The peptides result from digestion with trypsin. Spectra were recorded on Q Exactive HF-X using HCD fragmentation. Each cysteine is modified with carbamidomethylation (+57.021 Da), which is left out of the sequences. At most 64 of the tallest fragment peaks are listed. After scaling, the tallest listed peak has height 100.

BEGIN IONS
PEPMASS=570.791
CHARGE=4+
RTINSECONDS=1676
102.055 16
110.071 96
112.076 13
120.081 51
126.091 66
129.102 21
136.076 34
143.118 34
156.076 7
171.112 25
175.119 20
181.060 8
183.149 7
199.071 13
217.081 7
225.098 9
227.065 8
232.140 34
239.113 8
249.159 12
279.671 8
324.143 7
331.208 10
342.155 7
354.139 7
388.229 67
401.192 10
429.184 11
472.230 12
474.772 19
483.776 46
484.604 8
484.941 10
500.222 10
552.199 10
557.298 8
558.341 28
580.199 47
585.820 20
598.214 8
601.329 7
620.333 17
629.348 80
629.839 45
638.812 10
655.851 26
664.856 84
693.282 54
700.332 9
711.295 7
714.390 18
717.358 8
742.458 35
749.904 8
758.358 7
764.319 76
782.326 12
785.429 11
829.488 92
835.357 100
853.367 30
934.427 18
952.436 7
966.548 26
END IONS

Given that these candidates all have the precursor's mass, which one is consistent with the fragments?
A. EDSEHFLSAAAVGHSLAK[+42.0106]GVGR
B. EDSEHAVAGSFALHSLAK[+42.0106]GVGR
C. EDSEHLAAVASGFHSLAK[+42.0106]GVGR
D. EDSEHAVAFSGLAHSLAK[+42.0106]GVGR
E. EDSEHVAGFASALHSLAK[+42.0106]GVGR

Best fit: C
Matching b and y ions: 11 for A, 11 for B, 20 for C, 11 for D and 11 for E.

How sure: near certain
Peak labels:
* 175.119 = y1
* 232.140 = y2
* 331.208 = y3
* 388.229 = y4
* 558.341 = y5
* 279.671 = y5^2
* 742.458 = y7
* 829.488 = y8
* 966.548 = y9
* 483.776 = y9^2
* 585.820 = y11^2
* 664.856 = y13^2
* 714.390 = y14^2
* 749.904 = y15^2
* 785.429 = y16^2
* 598.214 = b5
* 711.295 = b6
* 782.326 = b7
* 853.367 = b8
* 952.436 = b9
* 474.772 = y9-H2O^2
* 620.333 = y12-H2O^2
* 655.851 = y13-H2O^2
* 227.065 = b2-H2O
* 580.199 = b5-H2O
* 693.282 = b6-H2O
* 764.319 = b7-H2O
* 835.357 = b8-H2O
* 934.427 = b9-H2O
* 102.055 = a1
* 217.081 = a2
* 171.112 = int(AV)
* 225.098 = int(HS)
* 342.155 = int(GFH)
* 354.139 = int(SEH)
* 429.184 = int(SGFH)
* 110.071 = imm(H)
* 120.081 = imm(F)
* 126.091 = imm(K(ac)-NH3)
* 143.118 = imm(K(ac))